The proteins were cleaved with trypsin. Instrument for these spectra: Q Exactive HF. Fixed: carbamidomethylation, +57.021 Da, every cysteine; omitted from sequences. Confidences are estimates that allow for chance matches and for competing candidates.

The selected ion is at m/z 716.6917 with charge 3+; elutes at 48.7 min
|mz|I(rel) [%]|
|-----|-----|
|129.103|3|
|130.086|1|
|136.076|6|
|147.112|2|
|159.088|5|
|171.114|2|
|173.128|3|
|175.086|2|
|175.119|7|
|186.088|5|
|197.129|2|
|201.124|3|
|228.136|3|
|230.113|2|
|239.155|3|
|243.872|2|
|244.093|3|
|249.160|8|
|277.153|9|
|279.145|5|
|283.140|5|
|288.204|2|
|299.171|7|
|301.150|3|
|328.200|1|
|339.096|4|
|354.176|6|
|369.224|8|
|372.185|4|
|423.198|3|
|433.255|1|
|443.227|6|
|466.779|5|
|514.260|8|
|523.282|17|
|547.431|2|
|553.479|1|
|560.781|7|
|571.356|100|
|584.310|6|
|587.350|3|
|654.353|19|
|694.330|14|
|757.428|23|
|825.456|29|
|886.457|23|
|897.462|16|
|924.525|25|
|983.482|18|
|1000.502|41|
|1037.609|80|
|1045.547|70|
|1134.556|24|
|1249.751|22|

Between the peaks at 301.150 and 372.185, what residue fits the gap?
With a residue mass of 71.037, alanine (A) matches the gap of 71.035.

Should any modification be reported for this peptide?
Negative.

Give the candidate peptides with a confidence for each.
{"AASAAAAAGTEYLNEADPSVLR": "99%"}

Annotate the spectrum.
[(136.076, "immonium Y"), (175.119, "y1"), (230.113, "b3"), (283.140, "b4-H2O"), (288.204, "y2"), (301.150, "b4"), (354.176, "b5-H2O"), (372.185, "b5"), (443.227, "b6"), (514.260, "b7"), (571.356, "y5"), (757.428, "y7"), (886.457, "y8"), (983.482, "y9-NH3"), (1000.502, "y9")]

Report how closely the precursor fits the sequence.
The calculated m/z is 716.6904, so the error is +1.8 ppm.

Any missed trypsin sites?
No missed sites.

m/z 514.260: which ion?
m/z 514.260 is due to b7, that is, the first 7 residues (AASAAAA), charge 1+.

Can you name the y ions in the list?
y1, y2, y5, y7, y8 and y9.